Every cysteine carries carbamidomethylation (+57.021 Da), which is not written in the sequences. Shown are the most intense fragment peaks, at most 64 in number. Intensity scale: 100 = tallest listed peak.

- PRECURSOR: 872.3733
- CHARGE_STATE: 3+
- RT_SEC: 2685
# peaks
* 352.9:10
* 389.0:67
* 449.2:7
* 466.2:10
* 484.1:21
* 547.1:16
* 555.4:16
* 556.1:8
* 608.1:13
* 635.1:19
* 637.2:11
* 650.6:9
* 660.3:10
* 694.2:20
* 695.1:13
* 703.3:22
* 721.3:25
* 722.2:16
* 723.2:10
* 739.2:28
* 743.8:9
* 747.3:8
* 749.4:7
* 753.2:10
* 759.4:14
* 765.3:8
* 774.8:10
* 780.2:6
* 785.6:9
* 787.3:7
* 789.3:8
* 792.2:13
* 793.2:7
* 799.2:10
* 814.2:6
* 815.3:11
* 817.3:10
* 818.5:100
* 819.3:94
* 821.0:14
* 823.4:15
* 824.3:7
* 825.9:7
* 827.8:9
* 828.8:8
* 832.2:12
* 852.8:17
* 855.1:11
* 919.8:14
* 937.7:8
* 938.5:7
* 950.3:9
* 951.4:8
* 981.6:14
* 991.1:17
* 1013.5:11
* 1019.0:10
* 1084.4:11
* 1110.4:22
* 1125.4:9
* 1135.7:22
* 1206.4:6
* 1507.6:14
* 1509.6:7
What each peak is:
449.2  y5
635.1  y7
821.0  y9
950.3  y10
1110.4  y11
780.2  y15²⁺
1125.4  y21²⁺
694.2  b6
703.3  b12²⁺
1019.0  b18²⁺
547.1  b5-H2O
743.8  b13-H2O²⁺
937.7  b16-H2O²⁺
753.2  b13²⁺ or a7
ID: IHNLSESDCGEYVCEVSGEGGTSK picked at isotope +1
Estimated probability: 0.85
Next best: none close
Modifications: only the fixed ones; Calculated mass: 2613.0959 Da; Intensity explained: 18%; Bonds covered: 10 of 23; Order taken from the database: I1-N3, L4-E6, S7-C9, G10-Y12, V16-S17, G20-K24

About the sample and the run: The peptides come from proteins digested with trypsin. The technique used to fragment the peptides was CID. The fragment scans are low resolution (about ±0.5 m/z).